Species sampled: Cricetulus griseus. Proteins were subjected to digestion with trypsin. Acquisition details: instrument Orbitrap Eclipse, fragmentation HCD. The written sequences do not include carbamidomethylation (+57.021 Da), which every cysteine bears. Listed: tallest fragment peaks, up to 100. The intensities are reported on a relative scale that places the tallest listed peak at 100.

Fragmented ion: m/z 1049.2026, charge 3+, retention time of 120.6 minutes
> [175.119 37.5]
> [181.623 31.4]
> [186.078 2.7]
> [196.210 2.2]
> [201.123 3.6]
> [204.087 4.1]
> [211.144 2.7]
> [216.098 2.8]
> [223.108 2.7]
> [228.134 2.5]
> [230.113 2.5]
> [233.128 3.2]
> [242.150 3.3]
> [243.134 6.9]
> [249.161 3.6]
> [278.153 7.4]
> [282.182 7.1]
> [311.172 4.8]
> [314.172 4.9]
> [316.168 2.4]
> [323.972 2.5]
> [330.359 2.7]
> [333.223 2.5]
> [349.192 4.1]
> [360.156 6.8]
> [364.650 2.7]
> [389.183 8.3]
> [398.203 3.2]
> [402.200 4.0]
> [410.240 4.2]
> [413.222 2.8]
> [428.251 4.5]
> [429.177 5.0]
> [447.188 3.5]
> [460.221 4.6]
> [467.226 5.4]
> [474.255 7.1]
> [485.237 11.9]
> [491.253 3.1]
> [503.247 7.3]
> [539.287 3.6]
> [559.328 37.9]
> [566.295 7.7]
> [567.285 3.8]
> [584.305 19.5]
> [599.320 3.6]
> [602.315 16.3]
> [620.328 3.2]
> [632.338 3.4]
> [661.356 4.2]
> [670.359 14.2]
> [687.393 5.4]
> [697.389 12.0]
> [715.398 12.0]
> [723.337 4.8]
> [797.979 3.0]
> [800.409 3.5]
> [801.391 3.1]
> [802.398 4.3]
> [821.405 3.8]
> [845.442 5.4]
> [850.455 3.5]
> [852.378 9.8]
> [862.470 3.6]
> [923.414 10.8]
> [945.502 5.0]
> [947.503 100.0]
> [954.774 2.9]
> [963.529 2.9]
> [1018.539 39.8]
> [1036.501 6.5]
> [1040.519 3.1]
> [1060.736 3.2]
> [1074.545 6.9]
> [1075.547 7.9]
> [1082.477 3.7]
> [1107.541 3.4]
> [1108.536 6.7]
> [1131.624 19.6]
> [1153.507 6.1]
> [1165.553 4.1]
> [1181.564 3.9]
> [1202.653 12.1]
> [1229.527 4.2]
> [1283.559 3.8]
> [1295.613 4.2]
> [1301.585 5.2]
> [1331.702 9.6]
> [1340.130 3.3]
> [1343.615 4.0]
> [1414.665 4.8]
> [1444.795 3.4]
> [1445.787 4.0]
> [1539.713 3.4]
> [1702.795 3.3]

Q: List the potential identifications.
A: SSLNTVIFTEPDFSYLEALAPYQPLAMK
Estimated confidence: high, 99%

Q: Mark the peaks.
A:
* 201.12 = internal SL
* 211.14 = internal PL
* 216.10 = internal NT
* 228.13 = internal LN
* 243.13 = internal LE
* 278.15 = y2
* 282.18 = internal LAP
* 314.17 = internal LEA
* 316.17 = internal LAM
* 349.19 = y3
* 360.16 = internal PDF
* 389.18 = internal PYQ
* 402.20 = b4
* 410.24 = internal QPLA
* 413.22 = internal PLAM
* 428.25 = internal LNTV
* 447.19 = internal PDFS
* 460.22 = internal APYQ
* 474.26 = y8^2
* 485.24 = b5-18
* 491.25 = internal IFTE
* 503.25 = b5
* 559.33 = y5
* 584.31 = b6-18
* 599.32 = internal PYQPL
* 602.32 = b6
* 670.36 = y6-17
* 687.39 = y6
* 697.39 = b7-18
* 715.40 = b7
* 723.34 = internal PDFSYL
* 845.44 = b8-17
* 850.46 = y7
* 862.47 = b8
* 945.50 = b9-18
* 947.50 = y8
* 1018.54 = y9
* 1074.55 = b10-18
* 1075.55 = b10-18 isotope
* 1131.62 = y10
* 1202.65 = y11
* 1331.70 = y12
* 1444.80 = y13
* 1445.79 = y13 isotope

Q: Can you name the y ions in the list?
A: y2, y3, y5, y6, y7, y8, y9, y10, y11, y12 and y13.

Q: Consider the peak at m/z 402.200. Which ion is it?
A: Identity of m/z 402.200: b4 - the first 4 residues (SSLN), charge 1+.